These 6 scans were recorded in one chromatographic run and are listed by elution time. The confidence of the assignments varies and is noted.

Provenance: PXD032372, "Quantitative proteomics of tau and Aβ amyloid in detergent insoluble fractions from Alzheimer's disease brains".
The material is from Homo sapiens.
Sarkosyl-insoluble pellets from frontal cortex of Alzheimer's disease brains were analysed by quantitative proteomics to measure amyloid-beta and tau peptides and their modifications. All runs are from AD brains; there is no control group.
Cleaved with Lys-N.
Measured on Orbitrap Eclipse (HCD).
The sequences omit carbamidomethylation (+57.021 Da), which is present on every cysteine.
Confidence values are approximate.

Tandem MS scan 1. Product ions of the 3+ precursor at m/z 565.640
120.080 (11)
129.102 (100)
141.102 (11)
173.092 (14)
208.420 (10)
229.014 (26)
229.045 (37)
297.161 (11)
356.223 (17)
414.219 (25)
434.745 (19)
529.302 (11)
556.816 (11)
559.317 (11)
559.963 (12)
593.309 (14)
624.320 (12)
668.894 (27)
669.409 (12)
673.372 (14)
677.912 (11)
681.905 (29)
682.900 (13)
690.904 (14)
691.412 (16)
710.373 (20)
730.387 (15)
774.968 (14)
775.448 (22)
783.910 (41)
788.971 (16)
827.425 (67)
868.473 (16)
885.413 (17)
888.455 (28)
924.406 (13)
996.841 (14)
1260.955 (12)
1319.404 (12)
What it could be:
1. KFARHVEPGNAAIRE	high
Fragment matches: immonium F 120.08; y8²⁺ 414.22; b7²⁺ 434.75; y5 559.32; parent-NH3³⁺ 559.96; y6 673.37; y13²⁺ 710.37; y7 730.39; y14²⁺ 783.91; y8 827.43; b7 868.47

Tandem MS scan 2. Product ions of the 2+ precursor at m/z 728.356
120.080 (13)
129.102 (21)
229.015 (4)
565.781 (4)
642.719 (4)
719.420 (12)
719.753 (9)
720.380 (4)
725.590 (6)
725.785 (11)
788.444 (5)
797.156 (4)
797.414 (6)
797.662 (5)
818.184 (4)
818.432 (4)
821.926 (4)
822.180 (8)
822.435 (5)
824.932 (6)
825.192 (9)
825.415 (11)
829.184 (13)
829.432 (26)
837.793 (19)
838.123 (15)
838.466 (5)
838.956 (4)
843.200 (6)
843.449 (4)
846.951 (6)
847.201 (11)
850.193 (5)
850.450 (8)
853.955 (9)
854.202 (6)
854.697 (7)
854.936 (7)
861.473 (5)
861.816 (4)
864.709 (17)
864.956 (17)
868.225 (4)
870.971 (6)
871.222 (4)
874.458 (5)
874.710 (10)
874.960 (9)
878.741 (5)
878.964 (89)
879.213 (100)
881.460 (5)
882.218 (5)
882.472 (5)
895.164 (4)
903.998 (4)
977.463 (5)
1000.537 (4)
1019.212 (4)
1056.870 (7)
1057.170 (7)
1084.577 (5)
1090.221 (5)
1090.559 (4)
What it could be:
1. KYQEVTNNLEFA	low
Fragment matches: immonium F 120.08; b8 977.46; b9 1090.56

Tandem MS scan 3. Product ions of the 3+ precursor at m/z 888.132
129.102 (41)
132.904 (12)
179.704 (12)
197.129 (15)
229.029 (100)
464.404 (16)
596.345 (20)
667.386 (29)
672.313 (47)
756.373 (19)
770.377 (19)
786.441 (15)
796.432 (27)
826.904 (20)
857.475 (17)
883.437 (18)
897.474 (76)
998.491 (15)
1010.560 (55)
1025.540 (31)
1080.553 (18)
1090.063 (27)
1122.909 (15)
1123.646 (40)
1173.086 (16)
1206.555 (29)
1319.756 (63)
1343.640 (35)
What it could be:
1. KDQLQTFSEEHPVLLTEAPLNPR	high
Fragment matches: PV internal 197.13; y5 596.35; y6 667.39; b11²⁺ 672.31; b13²⁺ 770.38; y7 796.43; b14²⁺ 826.90; y8 897.47; b17²⁺ 998.49; y9 1010.56; y18²⁺ 1025.54; y19-H2O²⁺ 1080.55; y10 1123.65; b10 1206.56; y12 1319.76; b11 1343.64

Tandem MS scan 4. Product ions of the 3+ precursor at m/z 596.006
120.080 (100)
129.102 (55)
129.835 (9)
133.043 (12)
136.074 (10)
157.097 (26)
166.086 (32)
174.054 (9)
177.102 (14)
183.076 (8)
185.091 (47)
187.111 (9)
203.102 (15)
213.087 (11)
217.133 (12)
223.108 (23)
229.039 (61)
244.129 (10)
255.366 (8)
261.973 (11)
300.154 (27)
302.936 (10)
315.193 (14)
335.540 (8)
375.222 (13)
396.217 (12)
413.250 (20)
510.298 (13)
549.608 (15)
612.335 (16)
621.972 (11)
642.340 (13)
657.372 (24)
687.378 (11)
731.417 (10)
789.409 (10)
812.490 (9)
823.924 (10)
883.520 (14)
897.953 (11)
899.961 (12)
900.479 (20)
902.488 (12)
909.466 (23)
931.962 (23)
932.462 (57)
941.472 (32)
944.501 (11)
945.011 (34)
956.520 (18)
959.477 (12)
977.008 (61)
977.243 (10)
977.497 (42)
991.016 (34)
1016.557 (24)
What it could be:
1. KAVNPFLADVDKLKLD	high
Fragment matches: immonium F 120.08; LAD internal 300.15; y3 375.22; b4-NH3 396.22; b4 413.25; b5 510.30; b6 657.37; y12²⁺ 687.38; y6 731.42; y7-H2O 812.49; b9 956.52; y9 1016.56

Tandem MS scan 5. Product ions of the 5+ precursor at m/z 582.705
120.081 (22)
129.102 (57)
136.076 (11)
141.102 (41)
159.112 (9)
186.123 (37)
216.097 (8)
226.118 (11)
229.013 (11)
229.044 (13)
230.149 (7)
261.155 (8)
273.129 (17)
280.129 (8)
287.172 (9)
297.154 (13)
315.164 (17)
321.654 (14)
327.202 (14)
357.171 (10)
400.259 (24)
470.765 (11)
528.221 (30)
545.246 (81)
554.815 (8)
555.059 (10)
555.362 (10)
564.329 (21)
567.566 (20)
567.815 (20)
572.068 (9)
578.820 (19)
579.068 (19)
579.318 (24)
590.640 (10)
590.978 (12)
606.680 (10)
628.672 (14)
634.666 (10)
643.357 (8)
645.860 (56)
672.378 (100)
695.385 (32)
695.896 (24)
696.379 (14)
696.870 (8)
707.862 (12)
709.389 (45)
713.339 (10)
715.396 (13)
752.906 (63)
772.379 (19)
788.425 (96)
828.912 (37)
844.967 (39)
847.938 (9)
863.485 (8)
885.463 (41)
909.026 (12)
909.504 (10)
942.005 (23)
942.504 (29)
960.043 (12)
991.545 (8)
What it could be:
1. KACANPAAGSVILLENLRFHVEEEGKG	high
Fragment matches: immonium F 120.08; y2-H2O 186.12; AGS internal 216.10; y3 261.16; b5²⁺ 273.13; PAAG internal 297.15; EGK internal 315.16; b6²⁺ 321.65; b7²⁺ 357.17; b5-NH3 528.22; b5 545.25; y15³⁺ 590.64; y15³⁺ isotope 590.98; y12²⁺ 707.86; y19³⁺ 709.39; b7 713.34; y13²⁺ 772.38; y14²⁺ 828.91; y15²⁺ 885.46; y16²⁺ 942.01; y16²⁺ isotope 942.50; y17²⁺ 991.55

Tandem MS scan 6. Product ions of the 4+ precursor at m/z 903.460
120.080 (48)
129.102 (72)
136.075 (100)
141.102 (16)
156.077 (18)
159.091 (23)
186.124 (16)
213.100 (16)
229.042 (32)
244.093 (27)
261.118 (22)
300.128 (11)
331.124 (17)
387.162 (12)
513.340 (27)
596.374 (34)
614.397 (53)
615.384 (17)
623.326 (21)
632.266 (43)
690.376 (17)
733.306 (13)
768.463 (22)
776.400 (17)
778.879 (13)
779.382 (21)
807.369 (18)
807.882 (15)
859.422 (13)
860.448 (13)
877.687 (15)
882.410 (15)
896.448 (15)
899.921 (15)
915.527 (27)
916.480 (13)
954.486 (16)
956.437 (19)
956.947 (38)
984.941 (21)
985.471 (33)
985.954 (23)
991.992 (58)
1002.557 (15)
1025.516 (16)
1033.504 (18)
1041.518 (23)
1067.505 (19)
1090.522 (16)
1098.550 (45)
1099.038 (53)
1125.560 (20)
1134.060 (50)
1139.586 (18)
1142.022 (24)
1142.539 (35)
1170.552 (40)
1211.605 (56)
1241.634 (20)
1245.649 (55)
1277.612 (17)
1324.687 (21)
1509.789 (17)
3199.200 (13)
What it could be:
1. KLASLTPGFSGADVANVCNEAALIAARHLSDSINQ	high
Fragment matches: immonium F 120.08; y2-NH3 244.09; y2 261.12; SGAD internal 331.12; b5 513.34; b6-H2O 596.37; b6 614.40; b13²⁺ 623.33; b8 768.46; b9 915.53; y18²⁺ 991.99; b10 1002.56; y30³⁺ 1033.50; y19²⁺ 1041.52; y20²⁺ 1098.55; y21-NH3²⁺ 1125.56; y21²⁺ 1134.06; y11 1211.61; b13 1245.65; y12 1324.69; b30-NH3²⁺ 1509.79